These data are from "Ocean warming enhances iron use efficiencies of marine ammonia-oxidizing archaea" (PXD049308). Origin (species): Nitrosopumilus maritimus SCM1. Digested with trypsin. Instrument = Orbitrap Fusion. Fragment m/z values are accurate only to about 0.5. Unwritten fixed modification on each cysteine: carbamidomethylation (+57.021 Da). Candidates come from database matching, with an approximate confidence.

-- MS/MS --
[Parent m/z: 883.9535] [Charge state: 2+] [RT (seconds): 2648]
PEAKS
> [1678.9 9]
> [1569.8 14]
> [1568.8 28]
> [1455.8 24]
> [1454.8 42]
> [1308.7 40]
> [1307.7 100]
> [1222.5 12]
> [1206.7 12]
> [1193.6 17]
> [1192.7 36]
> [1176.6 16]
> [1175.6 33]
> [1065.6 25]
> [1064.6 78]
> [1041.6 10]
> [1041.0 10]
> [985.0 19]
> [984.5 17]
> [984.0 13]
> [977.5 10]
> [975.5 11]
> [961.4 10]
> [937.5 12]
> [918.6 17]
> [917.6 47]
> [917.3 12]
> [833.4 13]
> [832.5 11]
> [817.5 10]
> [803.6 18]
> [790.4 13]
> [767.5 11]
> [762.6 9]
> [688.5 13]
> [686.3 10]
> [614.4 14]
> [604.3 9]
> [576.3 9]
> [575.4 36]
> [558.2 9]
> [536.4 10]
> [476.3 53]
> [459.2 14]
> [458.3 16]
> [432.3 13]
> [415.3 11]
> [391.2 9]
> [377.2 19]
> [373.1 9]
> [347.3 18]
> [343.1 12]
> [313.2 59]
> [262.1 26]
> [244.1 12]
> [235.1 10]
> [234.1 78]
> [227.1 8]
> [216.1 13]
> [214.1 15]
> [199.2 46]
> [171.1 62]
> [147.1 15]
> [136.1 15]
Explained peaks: y(1)+ +K at 147.1, y(2)+ +S at 234.1, y(3)+ +L at 347.3, y(4)+ +E at 476.3, y(5)+ +V at 575.4, y(6)+ +L at 688.5, y(7)+ +D at 803.6, y(8)+ +N at 917.6, y(9)+ +F at 1064.6, y(10)+ +Q at 1192.7, y(11)+ +D at 1307.7, y(12)+ +F at 1454.8, y(13)+ +N at 1568.8, b(2)+ +VV at 199.2, b(3)+ +N at 313.2, y(2)-H2O+ at 216.1, y(4)-H2O+ at 458.3, b(5)-NH3+ at 558.2, b(6)-NH3+ at 686.3, b(7)-H2O+ at 832.5, b(7)-NH3+ at 833.4, a(2)+ at 171.1, a(4)+ at 432.3, y(5)+ 13C at 576.3, y(8)+ 13C at 918.6, y(9)+ 13C at 1065.6, y(10)+ 13C at 1193.6, y(11)+ 13C at 1308.7, y(12)+ 13C at 1455.8, y(13)+ 13C at 1569.8
Call: VVNFDQFNDLVELSK [confident, 99%]
Formula: C80H123N19O26 | Intensity explained: 69% | Backbone bonds with an ion: 13 of 14 | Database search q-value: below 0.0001 | Protein match: Methylisocitrate lyase (Nmar_0256, A9A324) | Taxon: Nitrosopumilus maritimus | Order not shown by the fragments: none